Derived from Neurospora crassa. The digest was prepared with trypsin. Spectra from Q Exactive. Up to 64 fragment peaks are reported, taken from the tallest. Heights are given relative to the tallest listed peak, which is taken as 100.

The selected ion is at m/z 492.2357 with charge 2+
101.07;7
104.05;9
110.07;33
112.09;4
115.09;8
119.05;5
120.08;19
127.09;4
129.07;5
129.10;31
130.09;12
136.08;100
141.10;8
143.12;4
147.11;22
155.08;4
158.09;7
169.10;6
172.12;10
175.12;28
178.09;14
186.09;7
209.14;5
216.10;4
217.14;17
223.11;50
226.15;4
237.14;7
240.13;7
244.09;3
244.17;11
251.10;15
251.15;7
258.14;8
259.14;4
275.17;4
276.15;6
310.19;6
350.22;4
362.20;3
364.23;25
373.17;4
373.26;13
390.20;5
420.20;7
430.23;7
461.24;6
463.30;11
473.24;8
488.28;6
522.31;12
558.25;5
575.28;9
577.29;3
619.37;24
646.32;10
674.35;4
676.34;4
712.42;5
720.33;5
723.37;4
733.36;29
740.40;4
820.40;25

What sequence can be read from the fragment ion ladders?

A neutral mass of 982.457 Da follows from the precursor at m/z 492.2357 with charge 2+.

y series (read from the C-terminus; start 19.018, water plus a proton):
y1 175.12: +156.10 = R
y3 373.26: +198.14 = perhaps V + V
y4 488.28: +115.02 = D
y6 676.34: +188.06 = tentatively G + M, or S + T, order unknown
y7 733.36: +57.02 = G
y8 820.40: +87.04 = S
Delta (MH+ - last y): 163.06 = Y

These steps get as far as YSG[gap 188.06]D[gap 198.14]R, leaving the gaps open.

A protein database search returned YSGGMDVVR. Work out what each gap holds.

The gap of 188.06 is GM, calculated 188.062.
The gap of 198.14 is VV, calculated 198.137.
Total: 982.454 Da calculated, 982.457 Da from the precursor.

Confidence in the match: very high
Ions assigned: Imm-M at 104.05 | Imm-R-NH3 at 112.09 | Imm-Y at 136.08 | y1-NH3 at 158.09 | y1 at 175.12 | a2 at 223.11 | b2 at 251.10 | y3 at 373.26 | y4 at 488.28 | y6 at 676.34 | y7 at 733.36 | y8 at 820.40